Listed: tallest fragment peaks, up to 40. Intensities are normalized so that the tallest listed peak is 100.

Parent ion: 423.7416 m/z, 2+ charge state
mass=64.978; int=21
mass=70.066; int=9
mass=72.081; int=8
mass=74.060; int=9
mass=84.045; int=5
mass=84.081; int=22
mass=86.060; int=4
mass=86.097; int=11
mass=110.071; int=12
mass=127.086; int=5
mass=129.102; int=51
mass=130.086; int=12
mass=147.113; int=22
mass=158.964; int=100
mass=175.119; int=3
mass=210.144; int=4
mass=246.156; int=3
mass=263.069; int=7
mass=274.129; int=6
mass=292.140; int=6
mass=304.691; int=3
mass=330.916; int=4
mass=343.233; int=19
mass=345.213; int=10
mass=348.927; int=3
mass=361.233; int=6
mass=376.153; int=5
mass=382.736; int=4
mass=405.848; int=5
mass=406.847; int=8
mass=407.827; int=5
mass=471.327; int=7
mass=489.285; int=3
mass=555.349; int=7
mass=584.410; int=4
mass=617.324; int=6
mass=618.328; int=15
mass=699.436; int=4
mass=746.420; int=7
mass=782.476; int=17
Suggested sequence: M(ox)DLKPVK
Posterior probability: 99%
Monoisotopic mass: 845.4681 Da
Explained intensity: 39%
Protein's organism: Nitrososphaera viennensis
Observed mass: 845.469 Da
Matched peaks:
70.07: imm(P)
72.08: imm(V)
84.08: imm(K-NH3)
86.10: imm(L/I)
129.10: y1-H2O
130.09: y1-NH3
147.11: y1
263.07: b2
343.23: y3
376.15: b3
471.33: y4
584.41: y5
699.44: y6

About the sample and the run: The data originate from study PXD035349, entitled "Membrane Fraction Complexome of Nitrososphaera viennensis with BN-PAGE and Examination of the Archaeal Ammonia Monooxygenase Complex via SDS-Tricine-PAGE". The sample derives from Nitrososphaera viennensis EN76. Sample details: strain: EN76; material: membrane fraction; medium: freshwater medium with ammonium chloride and pyruvate; setting: continuous bioreactor culture; extract: n-dodecyl-beta-D-maltoside solubilised membrane proteins, gel bands. Proteolysis was carried out with trypsin. Tandem mass spectra were obtained on Q Exactive HF. These are deconvoluted peaks, so an ion of higher charge, the precursor included, can appear at its 1+ m/z.